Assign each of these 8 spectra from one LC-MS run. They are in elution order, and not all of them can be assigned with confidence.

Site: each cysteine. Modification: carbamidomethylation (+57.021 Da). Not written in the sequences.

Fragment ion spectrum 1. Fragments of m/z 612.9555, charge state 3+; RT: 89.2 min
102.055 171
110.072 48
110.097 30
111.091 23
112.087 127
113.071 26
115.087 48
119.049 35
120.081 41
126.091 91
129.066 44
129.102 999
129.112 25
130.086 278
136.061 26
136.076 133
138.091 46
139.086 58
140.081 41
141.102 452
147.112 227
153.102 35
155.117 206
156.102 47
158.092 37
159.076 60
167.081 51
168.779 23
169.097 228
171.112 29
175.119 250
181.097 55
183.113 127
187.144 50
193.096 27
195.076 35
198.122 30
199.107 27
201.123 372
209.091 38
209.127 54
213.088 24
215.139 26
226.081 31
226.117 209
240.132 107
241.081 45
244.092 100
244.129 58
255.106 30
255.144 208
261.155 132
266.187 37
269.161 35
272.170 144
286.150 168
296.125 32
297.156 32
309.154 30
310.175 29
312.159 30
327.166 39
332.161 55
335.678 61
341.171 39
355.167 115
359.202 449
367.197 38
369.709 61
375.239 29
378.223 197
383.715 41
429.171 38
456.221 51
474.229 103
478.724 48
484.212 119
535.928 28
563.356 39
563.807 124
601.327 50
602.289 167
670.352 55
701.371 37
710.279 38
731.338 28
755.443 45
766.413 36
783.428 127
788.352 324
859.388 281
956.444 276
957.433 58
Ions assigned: y1 +R (175.12), y2 +P (272.17), y3 +S (359.20), y4 +D (474.23), y5 +Q (602.29), y6 +E (731.34), y7 +G (788.35), y8 +A (859.39), y9 +P (956.44), y9^2 (478.72), b6 (601.33), y1-17 (158.09), y2-17 (255.14), y4-18 (456.22), b7-98 (670.35), b7-98^2 (335.68), b8-98 (783.43), PAG internal (226.12), E immonium (102.06), R-17 immonium (112.09), R immonium (129.11)
Best candidate: KLSSANS(ph)LPAGEQDSPR (95%)
Mass error: +1.7 ppm; Explained intensity: 34%; Species: Homo sapiens; Precursor neutral mass: 1835.845 Da; Stretches of unproven order: K1-N6, S7-L8

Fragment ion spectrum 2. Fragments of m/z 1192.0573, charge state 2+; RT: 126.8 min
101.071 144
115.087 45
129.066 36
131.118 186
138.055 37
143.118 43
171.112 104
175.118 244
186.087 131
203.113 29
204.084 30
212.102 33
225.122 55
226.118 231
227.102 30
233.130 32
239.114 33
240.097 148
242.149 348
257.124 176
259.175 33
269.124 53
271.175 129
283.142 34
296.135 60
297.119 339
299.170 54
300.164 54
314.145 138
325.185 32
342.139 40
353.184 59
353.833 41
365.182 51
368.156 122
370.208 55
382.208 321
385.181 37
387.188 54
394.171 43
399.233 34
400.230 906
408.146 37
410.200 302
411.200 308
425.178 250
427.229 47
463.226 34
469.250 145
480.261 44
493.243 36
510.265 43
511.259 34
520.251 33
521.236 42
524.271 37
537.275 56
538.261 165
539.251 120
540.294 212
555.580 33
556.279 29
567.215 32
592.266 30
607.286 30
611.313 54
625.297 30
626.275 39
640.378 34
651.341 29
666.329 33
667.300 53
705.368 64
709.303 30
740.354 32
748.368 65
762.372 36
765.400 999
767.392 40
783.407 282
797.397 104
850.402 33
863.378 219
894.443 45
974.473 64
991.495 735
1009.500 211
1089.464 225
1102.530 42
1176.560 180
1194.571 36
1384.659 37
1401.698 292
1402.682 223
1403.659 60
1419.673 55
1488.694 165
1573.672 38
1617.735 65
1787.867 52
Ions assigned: y1 +R (175.12), y3 +PQ (400.23), y6 +AAS(ph) (709.30), y8 +PG (863.38), y10 +PE (1089.46), b2 +LQ (242.15), b3 +Q (370.21), b4 +G (427.23), y4-98 (469.25), y8-98 (765.40), y9-98 (894.44), y10-98 (991.50), y18-98 (1787.87), b2-17 (225.12), b3-17 (353.18), b4-17 (410.20), b6-18 (537.28), b6-17 (538.26), b7-17 (651.34), a4 (399.23), GA internal (129.07), GL-28 internal (143.12), GL internal (171.11), QG internal (186.09), PQ internal (226.12), PE internal (227.10), QQ internal (257.12), PQG internal (283.14), GAGL internal (299.17), QQG internal (314.15), QQGA internal (385.18), GLES internal (387.19), PQGQ internal (411.20), Q immonium (101.07)
Best candidate: LQQGAGLESPQGQPEPGAAS(ph)PQR (99%)
Mass error: +1.5 ppm; Explained intensity: 54%; Species: Homo sapiens; Precursor neutral mass: 2382.100 Da; Stretches of unproven order: L1-Q2, A5-Q13, P14-E15, P16-G17, A18-S20, P21-Q22

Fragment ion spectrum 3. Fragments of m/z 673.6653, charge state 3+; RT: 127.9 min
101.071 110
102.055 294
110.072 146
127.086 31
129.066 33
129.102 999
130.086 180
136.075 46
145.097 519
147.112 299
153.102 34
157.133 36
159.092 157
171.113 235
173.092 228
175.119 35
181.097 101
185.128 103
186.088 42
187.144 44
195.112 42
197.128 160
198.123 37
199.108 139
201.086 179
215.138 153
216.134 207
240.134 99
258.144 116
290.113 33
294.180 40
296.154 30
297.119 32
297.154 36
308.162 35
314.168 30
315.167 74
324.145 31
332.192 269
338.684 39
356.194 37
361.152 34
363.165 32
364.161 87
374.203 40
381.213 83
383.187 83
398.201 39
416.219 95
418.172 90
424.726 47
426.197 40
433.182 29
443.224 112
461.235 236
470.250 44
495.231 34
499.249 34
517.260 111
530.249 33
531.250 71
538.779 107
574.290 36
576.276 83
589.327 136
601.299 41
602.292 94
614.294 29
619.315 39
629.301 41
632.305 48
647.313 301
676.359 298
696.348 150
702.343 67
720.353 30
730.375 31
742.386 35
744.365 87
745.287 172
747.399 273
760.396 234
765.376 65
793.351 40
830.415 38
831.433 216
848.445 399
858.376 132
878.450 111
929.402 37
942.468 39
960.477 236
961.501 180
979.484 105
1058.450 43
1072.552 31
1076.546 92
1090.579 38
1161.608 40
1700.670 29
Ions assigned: y1 +K (147.11), y3 +GQ (332.19), y4 +E (461.24), y5 +K (589.33), y6 +S (676.36), y6^2 (338.68), y7 +A (747.40), y7^2 (374.20), y8 +T (848.45), y8^2 (424.73), y10 +EI (1090.58), y11 +A (1161.61), b7 (745.29), b8 +L (858.38), b9 +A (929.40), b10 +E (1058.45), y1-18 (129.10), y1-17 (130.09), y2-17 (258.14), y3-17 (315.17), y4-18 (443.22), y7-17 (730.38), y10-18 (1072.55), b4-98 (356.19), b6-98 (576.28), b7-98 (647.31), b8-98 (760.40), b9-98 (831.43), b9-98^2 (416.22), b10-98 (960.48), LAE internal (314.17), Q immonium (101.07), E immonium (102.06), Y immonium (136.08)
Best candidate: KTGS(ph)YGALAEITASKEGQK (55%); alternatively KT(ph)GSYGALAEITASKEGQK (45%)
Too few site-determining ions to place the modification firmly.
Species: Homo sapiens; Precursor neutral mass: 2017.974 Da

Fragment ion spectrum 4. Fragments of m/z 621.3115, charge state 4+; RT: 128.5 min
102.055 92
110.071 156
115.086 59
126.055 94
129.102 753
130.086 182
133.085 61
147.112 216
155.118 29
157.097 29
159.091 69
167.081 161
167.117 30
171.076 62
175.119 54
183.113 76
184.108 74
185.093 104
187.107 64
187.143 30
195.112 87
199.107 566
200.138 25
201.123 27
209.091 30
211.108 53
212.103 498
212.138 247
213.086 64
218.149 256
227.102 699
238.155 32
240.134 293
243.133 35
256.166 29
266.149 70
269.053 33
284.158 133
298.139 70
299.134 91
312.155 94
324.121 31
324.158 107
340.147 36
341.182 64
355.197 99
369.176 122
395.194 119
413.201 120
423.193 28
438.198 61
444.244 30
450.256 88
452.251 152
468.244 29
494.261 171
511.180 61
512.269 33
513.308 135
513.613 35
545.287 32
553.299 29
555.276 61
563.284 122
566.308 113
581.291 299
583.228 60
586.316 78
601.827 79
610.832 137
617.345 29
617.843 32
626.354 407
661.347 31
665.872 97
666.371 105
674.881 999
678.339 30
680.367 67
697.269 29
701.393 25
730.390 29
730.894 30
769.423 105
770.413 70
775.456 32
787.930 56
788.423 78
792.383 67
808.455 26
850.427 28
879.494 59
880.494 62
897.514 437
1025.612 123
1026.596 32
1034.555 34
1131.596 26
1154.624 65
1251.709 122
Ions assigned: y1 +K (147.11), y2 +A (218.15), y4 +PE (444.24), y5 +T (545.29), y6 +R (701.39), y8 +PV (897.51), y9 +K (1025.61), y9^2 (513.31), y11 +PE (1251.71), y11^2 (626.35), y12^2 +P (674.88), y12^3 (450.26), y14^2 +PE (787.93), b2 +TS(ph) (269.05), b4 +LE (511.18), y1-18 (129.10), y1-17 (130.09), y2-18 (200.14), y2-17 (201.12), y8-17 (880.49), y11-18^2 (617.35), y11-17^2 (617.84), y12-18^2 (665.87), y12-17^2 (666.37), y13-17^2 (730.89), b2-98 (171.08), b3-98 (284.16), b4-98 (413.20), b5-98 (512.27), PEA internal (298.14), SPN internal (299.13), PEP internal (324.16), PEK internal (355.20), PNPE internal (438.20), PPEK internal (452.25), PVRTPE internal (680.37), E immonium (102.06)
Best candidate: TS(ph)LEVSPNPEPPEKPVRTPEAK (85%); alternatively T(ph)SLEVSPNPEPPEKPVRTPEAK (10%)
Too few site-determining ions to place the modification firmly.
Mass error: +0.7 ppm; Explained intensity: 47%; Species: Homo sapiens; Precursor neutral mass: 2481.217 Da; Stretches of unproven order: T1-S2, L3-E4, V5-N8, P9-E10, P12-E13, P15-V16, P19-E20

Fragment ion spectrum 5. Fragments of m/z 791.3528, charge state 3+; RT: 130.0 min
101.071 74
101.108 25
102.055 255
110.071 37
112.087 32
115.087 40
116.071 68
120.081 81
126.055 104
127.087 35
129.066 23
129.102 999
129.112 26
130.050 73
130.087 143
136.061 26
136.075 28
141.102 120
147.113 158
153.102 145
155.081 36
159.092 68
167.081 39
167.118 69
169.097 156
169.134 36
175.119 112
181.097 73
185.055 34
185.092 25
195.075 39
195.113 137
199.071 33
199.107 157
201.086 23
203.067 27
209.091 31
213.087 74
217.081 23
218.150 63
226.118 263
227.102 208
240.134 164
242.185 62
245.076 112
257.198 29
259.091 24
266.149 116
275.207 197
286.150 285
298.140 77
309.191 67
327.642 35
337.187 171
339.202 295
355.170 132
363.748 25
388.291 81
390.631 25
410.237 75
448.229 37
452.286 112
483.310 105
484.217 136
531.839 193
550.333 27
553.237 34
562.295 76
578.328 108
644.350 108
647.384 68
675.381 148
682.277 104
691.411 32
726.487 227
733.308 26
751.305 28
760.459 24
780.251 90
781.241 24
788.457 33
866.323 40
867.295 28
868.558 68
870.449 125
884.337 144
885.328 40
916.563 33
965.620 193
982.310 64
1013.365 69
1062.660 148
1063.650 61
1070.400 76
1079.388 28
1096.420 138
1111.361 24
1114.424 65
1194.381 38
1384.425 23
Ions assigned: y1 +K (147.11), y2 +K (275.21), y3 +I (388.29), y6 +PQL (726.49), y6^2 (363.75), y8 +AA (868.56), y9 +P (965.62), y9^2 (483.31), y10 +P (1062.66), y10^2 (531.84), b2 +RE (286.15), y1-18 (129.10), y1-17 (130.09), y2-18 (257.20), b3-98 (355.17), b4-98 (484.22), b6-98 (780.25), b6-98^2 (390.63), b7-98 (867.30), b8-98 (982.31), b9-98 (1111.36), a1 (129.11), PAA internal (240.13), PPA internal (266.15), PPAA internal (337.19), PQL internal (339.20), APQL internal (410.24), PQLI internal (452.29), PPAAPQ internal (562.30), PAAPQL internal (578.33), Q immonium (101.07), K immonium (101.11), E immonium (102.06), R-17 immonium (112.09)
Best candidate: RES(ph)ES(ph)ESDETPPAAPQLIKK (80%); alternatively RES(ph)ESES(ph)DETPPAAPQLIKK (15%)
Too few site-determining ions to place the modification firmly.
Species: Homo sapiens; Precursor neutral mass: 2371.037 Da

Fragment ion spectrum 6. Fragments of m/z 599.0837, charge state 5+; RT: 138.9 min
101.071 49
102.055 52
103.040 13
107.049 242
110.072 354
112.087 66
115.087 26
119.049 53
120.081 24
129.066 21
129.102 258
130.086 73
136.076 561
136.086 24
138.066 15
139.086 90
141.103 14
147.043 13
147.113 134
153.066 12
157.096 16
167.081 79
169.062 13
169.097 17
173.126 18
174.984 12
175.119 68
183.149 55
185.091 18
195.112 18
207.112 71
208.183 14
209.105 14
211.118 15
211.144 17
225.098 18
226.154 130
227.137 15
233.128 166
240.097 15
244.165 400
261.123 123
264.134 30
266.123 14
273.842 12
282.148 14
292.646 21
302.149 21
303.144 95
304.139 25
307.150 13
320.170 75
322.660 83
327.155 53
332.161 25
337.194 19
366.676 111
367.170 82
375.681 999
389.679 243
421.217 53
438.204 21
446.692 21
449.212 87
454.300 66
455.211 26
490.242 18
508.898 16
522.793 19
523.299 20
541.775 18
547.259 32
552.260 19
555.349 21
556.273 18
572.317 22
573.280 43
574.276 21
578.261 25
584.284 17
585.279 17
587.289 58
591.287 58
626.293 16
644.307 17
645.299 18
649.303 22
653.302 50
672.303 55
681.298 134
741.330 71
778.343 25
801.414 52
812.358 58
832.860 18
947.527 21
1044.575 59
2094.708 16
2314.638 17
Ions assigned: y1 +K (147.11), y2 +P (244.17), y4 +PL (454.30), y5 +T (555.35), y9 (947.53), y10 +P (1044.58), y10^2 (522.79), b2 +YR (320.17), b3 +E (449.21), y1-18 (129.10), y1-17 (130.09), y2-18 (226.15), y2-17 (227.14), b2-17 (303.14), b5-98 (681.30), b6-98 (778.34), b6-98^2 (389.68), b7-98^2 (438.20), a3 (421.22), PYA internal (332.16), PPSHA internal (490.24), PPSHAT internal (591.29), PYAPSH internal (653.30), PSHQQY internal (741.33), Q immonium (101.07), E immonium (102.06), H immonium (110.07), R-17 immonium (112.09), Y immonium (136.08), y10^2+i (523.30)
Best candidate: YREYS(ph)PPYAPSHQQYPPSHATPLPK (85%)
Mass error: +2.3 ppm; Explained intensity: 49%; Species: Homo sapiens; Precursor neutral mass: 2990.382 Da; Stretches of unproven order: Y1-R2, Y4-Y15, P17-A20, P22-L23

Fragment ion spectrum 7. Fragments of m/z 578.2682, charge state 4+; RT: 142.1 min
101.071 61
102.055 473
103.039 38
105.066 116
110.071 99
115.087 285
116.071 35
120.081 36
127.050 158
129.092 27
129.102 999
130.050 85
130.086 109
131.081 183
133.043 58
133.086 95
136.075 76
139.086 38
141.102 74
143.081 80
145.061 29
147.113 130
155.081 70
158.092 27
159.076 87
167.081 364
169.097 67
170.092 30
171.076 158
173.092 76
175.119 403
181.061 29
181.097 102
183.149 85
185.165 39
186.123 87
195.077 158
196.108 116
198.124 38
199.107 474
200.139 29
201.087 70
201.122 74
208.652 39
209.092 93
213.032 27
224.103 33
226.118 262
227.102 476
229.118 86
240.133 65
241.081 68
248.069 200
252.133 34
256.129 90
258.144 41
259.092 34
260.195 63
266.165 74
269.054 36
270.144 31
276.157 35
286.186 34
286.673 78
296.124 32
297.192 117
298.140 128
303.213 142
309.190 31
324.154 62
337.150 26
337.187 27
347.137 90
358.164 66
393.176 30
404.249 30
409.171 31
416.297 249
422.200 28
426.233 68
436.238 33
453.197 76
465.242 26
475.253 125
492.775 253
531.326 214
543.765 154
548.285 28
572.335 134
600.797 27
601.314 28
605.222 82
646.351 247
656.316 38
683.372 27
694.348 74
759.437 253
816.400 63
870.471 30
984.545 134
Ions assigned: y1 +R (175.12), y2 +K (303.21), y3 +I (416.30), y3^2 (208.65), y4 +D (531.33), y4^2 (266.17), y5 +D (646.35), y6 +L (759.44), y8 +PQ (984.55), y8^2 (492.78), b2 +TS(ph) (269.05), y1-17 (158.09), y2-17 (286.19), y3-17^2 (200.14), y7-17 (870.47), b2-98 (171.08), PEP internal (324.15), Q immonium (101.07), E immonium (102.06)
Best candidate: TS(ph)PLKDNPS(ph)PEPQLDDIKR (80%); alternatively T(ph)SPLKDNPS(ph)PEPQLDDIKR (10%)
Too few site-determining ions to place the modification firmly.
Species: Homo sapiens; Precursor neutral mass: 2309.044 Da

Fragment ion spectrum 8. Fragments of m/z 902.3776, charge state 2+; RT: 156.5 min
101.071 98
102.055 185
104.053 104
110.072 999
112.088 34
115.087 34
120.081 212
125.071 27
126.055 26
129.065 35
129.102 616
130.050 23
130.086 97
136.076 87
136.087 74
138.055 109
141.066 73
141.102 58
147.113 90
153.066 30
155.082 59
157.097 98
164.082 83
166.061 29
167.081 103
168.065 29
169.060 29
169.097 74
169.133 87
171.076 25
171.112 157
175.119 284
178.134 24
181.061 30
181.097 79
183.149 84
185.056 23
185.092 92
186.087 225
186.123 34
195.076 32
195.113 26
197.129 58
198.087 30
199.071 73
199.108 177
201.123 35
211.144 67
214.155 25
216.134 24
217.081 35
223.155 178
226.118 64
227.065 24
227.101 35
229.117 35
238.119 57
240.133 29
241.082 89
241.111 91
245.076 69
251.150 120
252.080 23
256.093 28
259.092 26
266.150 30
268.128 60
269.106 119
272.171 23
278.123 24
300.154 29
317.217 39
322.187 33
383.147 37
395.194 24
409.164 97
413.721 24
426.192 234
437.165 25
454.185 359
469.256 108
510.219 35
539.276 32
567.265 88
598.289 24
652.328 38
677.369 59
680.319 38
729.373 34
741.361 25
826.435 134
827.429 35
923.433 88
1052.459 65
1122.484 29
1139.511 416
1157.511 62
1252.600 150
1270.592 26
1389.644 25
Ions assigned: y1 +R (175.12), y2 +F (322.19), y3 +F (469.26), y4 +E (598.29), b2 +AN (186.09), b4 +MH (454.19), b5 +I (567.27), y7-98 (923.43), y9-98 (1139.51), y10-98 (1252.60), y11-98 (1389.64), b2-17 (169.06), b4-17 (437.17), a4 (426.19), a5 (539.28), NMH internal (383.15), Q immonium (101.07), E immonium (102.06), M immonium (104.05), H immonium (110.07), R-17 immonium (112.09), F immonium (120.08)
Best candidate: ANMHISES(ph)QQEFFR (90%); alternatively ANMHIS(ph)ESQQEFFR (5%)
Too few site-determining ions to place the modification firmly.
Mass error: -2.3 ppm; Explained intensity: 43%; Species: Homo sapiens; Precursor neutral mass: 1802.741 Da; Stretches of unproven order: A1-N2, M3-H4, S6-Q10

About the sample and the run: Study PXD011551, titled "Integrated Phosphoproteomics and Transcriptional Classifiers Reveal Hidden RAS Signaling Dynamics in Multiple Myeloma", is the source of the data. The sample analysed here came from Homo sapiens. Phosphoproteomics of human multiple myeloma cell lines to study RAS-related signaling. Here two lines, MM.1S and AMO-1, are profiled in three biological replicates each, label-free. The protease used was trypsin. Tandem mass spectra were obtained on Q Exactive Plus by means of HCD fragmentation.